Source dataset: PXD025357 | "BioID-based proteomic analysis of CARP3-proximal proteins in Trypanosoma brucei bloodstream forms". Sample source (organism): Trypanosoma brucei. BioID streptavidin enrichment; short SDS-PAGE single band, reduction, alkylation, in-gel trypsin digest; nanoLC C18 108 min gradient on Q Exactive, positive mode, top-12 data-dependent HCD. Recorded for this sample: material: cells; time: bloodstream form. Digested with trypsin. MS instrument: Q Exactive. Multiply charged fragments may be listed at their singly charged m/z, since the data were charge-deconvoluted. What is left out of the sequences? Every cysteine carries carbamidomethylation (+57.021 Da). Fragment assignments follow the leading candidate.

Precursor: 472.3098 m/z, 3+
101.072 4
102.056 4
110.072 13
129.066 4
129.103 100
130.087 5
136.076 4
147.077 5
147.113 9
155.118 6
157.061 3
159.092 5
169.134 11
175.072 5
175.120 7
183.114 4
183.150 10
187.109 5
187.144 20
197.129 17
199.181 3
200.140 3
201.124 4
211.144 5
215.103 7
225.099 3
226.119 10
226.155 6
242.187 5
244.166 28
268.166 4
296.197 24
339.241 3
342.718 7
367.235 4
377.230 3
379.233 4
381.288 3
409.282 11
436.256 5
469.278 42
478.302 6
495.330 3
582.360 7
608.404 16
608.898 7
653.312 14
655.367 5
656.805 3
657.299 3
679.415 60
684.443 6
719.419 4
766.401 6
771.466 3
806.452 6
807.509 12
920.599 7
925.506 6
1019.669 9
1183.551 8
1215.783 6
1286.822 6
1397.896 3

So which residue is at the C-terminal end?
K, that is, lysine.

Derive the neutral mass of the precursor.
1413.908 Da, found by subtracting 1.00728 from the m/z and multiplying the difference by 3.

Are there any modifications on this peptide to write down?
No, none to report.

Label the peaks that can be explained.
147.113 [y1 +K]; 244.166 [y2 +P]; 469.278 [y4 +PQ]; 582.360 [y5 +L]; 679.415 [y6 +P]; 807.509 [y7 +K]; 920.599 [y8 +L]; 1019.669 [y9 +V]; 1215.783 [y11 +PV]; 1286.822 [y12 +A]; 200.140 [b2 +KA]; 495.330 [b5 +PVV]; 129.103 [y1-H2O]; 130.087 [y1-NH3]; 226.155 [y2-H2O]; 183.114 [b2-NH3]; 379.233 [b4-NH3]; 478.302 [b5-NH3]; 296.197 [b6-NH3 2+]; 268.166 [internal APV]; 339.241 [internal LKP]; 367.235 [internal APVV]; 409.282 [internal PVVL]; 436.256 [internal PLPQ]; 101.072 [imm Q]

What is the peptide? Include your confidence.
KAPVVLKPLPQPK
Estimated confidence: 0.99

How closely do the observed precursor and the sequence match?
m/z (calc) = 472.3097; error = +0.3 ppm.